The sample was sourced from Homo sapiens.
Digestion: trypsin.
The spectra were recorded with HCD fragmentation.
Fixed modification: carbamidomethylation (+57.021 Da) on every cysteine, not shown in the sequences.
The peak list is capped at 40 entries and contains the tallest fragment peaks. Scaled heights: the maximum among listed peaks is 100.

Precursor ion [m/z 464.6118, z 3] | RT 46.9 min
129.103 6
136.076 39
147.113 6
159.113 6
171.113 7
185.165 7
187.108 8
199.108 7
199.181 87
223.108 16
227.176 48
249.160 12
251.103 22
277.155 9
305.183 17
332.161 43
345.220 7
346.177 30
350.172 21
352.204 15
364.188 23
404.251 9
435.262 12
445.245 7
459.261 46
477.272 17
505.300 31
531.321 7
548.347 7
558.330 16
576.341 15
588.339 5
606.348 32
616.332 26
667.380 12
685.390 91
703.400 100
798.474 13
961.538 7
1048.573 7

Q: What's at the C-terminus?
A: That is lysine (K).

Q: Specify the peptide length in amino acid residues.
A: The peptide is 13 residues long.

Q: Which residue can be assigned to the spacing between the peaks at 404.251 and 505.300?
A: gap=101.049; residue=threonine (T); residue mass=101.048

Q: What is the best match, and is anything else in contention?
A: LLVSYLPTTVSAK
Conf.: confident

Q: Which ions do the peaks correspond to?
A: 703.40 [y_7] | 685.39 [y_7-H2O] | 199.18 [a_2] | 227.18 [b_2] | 332.16 [int. VSY-H2O] | 136.08 [imm(Y)] | 606.35 [y_6] | 505.30 [y_5] | 346.18 [int. SYL-H2O] | 364.19 [int. SYL] | 251.10 [int. SY] | 350.17 [int. VSY] | 305.18 [y_3] | 223.11 [int. SY-CO] | 558.33 [b_5-H2O] | 352.20 [y_7^2+] | 576.34 [b_5] | 798.47 [y_8-H2O] | 249.16 [int. YL-CO] | 404.25 [y_4] | 277.16 [int. YL] | 187.11 [int. VS] | 199.11 [int. PT] | 171.11 [int. PT-CO] | 548.35 [a_5] | 961.54 [y_9-H2O] | 1048.57 [y_10-H2O] | 147.11 [y_1] | 159.11 [int. VS-CO] | 129.10 [y_1-H2O] | 588.34 [y_6-H2O]

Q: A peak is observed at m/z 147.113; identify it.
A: The ion at m/z 147.113 is y_1, corresponding to the last residue (K), charge 1+.

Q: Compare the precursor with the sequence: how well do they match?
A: Calc. m/z 464.6097, error +4.6 ppm.

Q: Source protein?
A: Calcium-activated chloride channel regulator 2 (CLCA2, Q9UQC9), residues 375 to 387.